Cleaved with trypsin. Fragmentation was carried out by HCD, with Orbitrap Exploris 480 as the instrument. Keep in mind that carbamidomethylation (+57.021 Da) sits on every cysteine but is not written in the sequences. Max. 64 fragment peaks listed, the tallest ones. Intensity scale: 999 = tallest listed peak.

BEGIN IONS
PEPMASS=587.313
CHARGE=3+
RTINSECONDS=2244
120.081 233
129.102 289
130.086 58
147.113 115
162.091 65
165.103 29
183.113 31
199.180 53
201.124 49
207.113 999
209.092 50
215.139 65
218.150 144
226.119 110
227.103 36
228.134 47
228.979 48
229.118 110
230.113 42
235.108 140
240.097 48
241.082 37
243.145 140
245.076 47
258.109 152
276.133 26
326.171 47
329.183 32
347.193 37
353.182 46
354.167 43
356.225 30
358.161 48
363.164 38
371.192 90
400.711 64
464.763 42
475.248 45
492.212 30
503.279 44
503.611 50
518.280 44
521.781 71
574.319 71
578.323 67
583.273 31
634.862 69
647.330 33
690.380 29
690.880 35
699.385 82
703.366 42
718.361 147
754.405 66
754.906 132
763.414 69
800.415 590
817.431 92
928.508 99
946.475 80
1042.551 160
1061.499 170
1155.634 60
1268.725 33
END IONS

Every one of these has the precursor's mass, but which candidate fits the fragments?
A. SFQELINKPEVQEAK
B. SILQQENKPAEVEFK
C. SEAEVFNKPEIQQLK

Option A.

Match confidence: 99%
What each peak is:
147.113,y1
218.150,y2
347.193,y3
475.248,y4
574.319,y5
703.366,y6
800.415,y7
400.711,y7++
928.508,y8
464.763,y8++
1042.551,y9
521.781,y9++
1155.634,y10
578.323,y10++
1268.725,y11
634.862,y11++
699.385,y12++
763.414,y13++
235.108,b2
363.164,b3
492.212,b4
129.102,y1-H2O
130.086,y1-NH3
201.124,y2-NH3
329.183,y3-H2O
690.380,y12-H2O++
754.405,y13-H2O++
754.906,y13-NH3++
207.113,a2
209.092,internal PE-H2O
227.103,internal PE
228.134,internal IN
230.113,internal QE-CO
240.097,internal QE-H2O
243.145,internal NK
258.109,internal QE
276.133,internal FQ
326.171,internal PEV
353.182,internal QEL-H2O
371.192,internal QEL
583.273,internal PEVQE
120.081,imm F
690.880,y12-H2O++ isotope
Likely also present: IDEVAELEEK [z=2] - b2 229.118, b3 358.161, y4 518.280, y6 718.361, y7 817.431, y8 946.475, y9 1061.499